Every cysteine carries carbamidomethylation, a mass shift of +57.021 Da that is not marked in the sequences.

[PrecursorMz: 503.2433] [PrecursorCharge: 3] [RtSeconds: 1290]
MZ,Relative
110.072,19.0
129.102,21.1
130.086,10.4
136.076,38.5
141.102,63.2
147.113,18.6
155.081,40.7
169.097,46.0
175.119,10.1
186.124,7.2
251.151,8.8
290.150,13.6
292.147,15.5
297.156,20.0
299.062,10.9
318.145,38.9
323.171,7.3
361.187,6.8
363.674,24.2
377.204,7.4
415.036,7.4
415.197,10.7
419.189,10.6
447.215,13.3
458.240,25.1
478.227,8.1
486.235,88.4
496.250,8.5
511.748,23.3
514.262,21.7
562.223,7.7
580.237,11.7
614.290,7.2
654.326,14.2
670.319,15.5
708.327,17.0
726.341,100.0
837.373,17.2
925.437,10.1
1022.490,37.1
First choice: PAPGYPAQPDHTEK (confident)
Monoisotopic mass: 1506.7103 Da
Bonds covered: 9 of 13
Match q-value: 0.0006
Measured neutral mass: 1506.708 Da
Residues the ladder does not order: P1-A2, P3-G4, P9-D10, T12-E13
Annotated peaks:
- imm. H, 110.072
- y1-H2O, 129.102
- y1-NH3, 130.086
- imm. Y, 136.076
- a2, 141.102
- y1, 147.113
- PG internal, 155.081
- b2, 169.097
- PAQ internal, 297.156
- PGY internal, 318.145
- b4, 323.171
- y6^2, 363.674
- y3, 377.204
- PGYP internal, 415.197
- y7-NH3^2, 419.189
- y12^3, 447.215
- a5, 458.240
- b5, 486.235
- y4-H2O, 496.250
- y9^2, 511.748
- y4, 514.262
- PDHTE internal, 580.237
- PGYPAQ internal, 614.290
- b7, 654.326
- y12^2, 670.319
- y6-H2O, 708.327
- y6, 726.341
- y7-NH3, 837.373
- y8, 925.437
- y9, 1022.490

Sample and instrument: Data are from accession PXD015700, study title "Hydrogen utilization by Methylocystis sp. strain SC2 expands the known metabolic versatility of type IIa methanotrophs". The sample is from Methylocystis hydrogenophila. Sample details: strain: SC2; material: cells. The sample was digested using trypsin. The measurements were made on Q Exactive.